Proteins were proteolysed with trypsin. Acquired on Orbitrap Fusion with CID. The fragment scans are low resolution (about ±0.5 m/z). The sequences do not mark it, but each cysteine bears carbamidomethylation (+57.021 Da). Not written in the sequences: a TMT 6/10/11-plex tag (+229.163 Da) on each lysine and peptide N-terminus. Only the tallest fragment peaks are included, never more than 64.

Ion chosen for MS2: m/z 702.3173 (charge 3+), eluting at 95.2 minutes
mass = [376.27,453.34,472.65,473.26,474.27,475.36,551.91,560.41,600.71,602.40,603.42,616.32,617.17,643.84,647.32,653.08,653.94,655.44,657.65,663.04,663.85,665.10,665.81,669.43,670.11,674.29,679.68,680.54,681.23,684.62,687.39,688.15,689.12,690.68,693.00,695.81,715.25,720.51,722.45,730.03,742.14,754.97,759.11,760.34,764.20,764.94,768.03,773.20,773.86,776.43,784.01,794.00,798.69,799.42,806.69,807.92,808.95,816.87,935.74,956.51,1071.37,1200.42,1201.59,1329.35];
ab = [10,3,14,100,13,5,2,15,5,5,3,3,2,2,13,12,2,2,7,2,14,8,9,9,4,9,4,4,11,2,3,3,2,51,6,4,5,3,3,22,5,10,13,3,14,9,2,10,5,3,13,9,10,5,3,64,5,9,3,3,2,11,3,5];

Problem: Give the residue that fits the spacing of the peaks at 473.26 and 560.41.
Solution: For a gap of 87.15, the match is serine (S), with residue mass 87.03.

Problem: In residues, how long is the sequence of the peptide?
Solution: A total of 14 residues.

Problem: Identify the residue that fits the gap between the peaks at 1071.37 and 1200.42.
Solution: With a residue mass of 129.04, glutamate (E) matches the gap of 129.05.

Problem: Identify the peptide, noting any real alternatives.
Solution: EMLAS[Phospho]DDEEESSPK - very strong

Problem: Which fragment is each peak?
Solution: 376.27 -> y1 | 453.34 -> y6++ | 473.26 -> y2 | 474.27 -> y2 iso1 | 551.91 -> b8-H3PO4++ | 560.41 -> y3 | 600.71 -> b8++ | 616.32 -> b9-H3PO4++ | 647.32 -> y4 | 674.29 -> b4 | 681.23 -> b10-H3PO4++ | 730.03 -> b10++ | 764.20 -> b11-H2O++ | 773.20 -> b11++ | 776.43 -> y5 | 807.92 -> b12-H2O++ | 816.87 -> b12++ | 1071.37 -> b7 | 1200.42 -> b8 | 1201.59 -> b8 iso1 | 1329.35 -> b9

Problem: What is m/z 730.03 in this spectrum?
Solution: The peak at m/z 730.03 comes from b10++, that is, the first 10 residues (EMLASDDEEE), charge 2+.

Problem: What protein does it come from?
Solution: Nexilin (Nexn, Q7TPW1), residues 12 to 25.

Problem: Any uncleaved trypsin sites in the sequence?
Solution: Zero missed sites.